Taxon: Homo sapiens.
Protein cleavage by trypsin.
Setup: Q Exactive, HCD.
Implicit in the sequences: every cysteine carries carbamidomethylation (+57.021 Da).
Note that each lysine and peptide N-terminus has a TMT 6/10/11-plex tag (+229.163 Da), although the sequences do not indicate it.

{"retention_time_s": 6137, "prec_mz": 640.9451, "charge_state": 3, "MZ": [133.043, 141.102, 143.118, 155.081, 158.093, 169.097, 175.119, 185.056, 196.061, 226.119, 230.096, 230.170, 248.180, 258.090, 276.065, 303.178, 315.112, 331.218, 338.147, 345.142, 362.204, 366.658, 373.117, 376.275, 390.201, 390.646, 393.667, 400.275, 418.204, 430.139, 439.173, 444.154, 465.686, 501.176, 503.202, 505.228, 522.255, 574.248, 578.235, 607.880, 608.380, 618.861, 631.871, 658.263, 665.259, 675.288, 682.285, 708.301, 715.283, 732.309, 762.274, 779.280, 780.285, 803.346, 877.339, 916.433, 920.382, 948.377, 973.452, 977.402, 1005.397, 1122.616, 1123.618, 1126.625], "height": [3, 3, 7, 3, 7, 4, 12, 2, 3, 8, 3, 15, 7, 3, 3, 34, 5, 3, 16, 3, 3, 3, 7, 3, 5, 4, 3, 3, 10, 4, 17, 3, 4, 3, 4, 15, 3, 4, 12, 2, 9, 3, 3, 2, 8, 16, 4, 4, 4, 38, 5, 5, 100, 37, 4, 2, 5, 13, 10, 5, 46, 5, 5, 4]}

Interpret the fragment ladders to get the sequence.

Precursor (3+) at m/z 640.9451: neutral mass 1919.813 Da.

The y ions, taken from the C-terminus, build up from water plus a proton (19.018):
y1 175.119: +156.101 = R
y ion 303.178: +128.059 = a gap that fits Q, or A + G (order open)
y ion 418.204: +115.026 = D
y ion 578.235: +160.031 = C(+57.02)
y ion 675.288: +97.053 = P
y ion 732.309: +57.021 = G
y ion 803.346: +71.037 = A
y ion 916.433: +113.087 = L/I
y ion 973.452: +57.019 = G
Subtracting the last y ion from MH+: 947.37 = residues left unassigned

b-ion series, N-terminus onward, starting at 1.007 (a proton):
b1 390.201: +389.194 = C(+57.02) with the terminal +229.16
b2 505.228: +115.027 = D
b3 665.259: +160.031 = C(+57.02)
b4 780.285: +115.026 = D
b5 877.339: +97.054 = P
b6 948.377: +71.038 = A
b7 1005.397: +57.020 = G

Combined: CDCDPAGLAGPCD{128.059}R. These steps give only the mass of each gap. Read L as L or I.

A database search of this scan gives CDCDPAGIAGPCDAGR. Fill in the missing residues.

128.059 Da is AG, whose residues add up to 128.059.
Total: 1919.813 Da calculated, 1919.813 Da from the precursor.

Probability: 99%
Fragment ions: 133.043 is imm. C(cam), 141.102 is internal-PA-CO, 155.081 is internal-GP, 158.093 is y1-NH3, 169.097 is internal-PA, 175.119 is y1, 226.119 is internal-PAG, 230.096 is internal-PC-CO, 230.170 is whole tag, 258.090 is internal-PC, 276.065 is internal-DC, 303.178 is y3, 315.112 is internal-GPC, 338.147 is y6²⁺, 362.204 is a1, 366.658 is y7²⁺, 373.117 is internal-CDP, 390.201 is b1, 393.667 is y8-NH3²⁺, 418.204 is y4, 430.139 is internal-GPCD, 444.154 is internal-CDPA, 501.176 is internal-PCDAG, 505.228 is b2, 578.235 is y5, 658.263 is y6-NH3, 665.259 is b3, 675.288 is y6, 715.283 is y7-NH3, 732.309 is y7, 762.274 is b4-H2O, 780.285 is b4, 803.346 is y8, 877.339 is b5, 916.433 is y9, 920.382 is a6, 948.377 is b6, 973.452 is y10, 977.402 is a7, 1005.397 is b7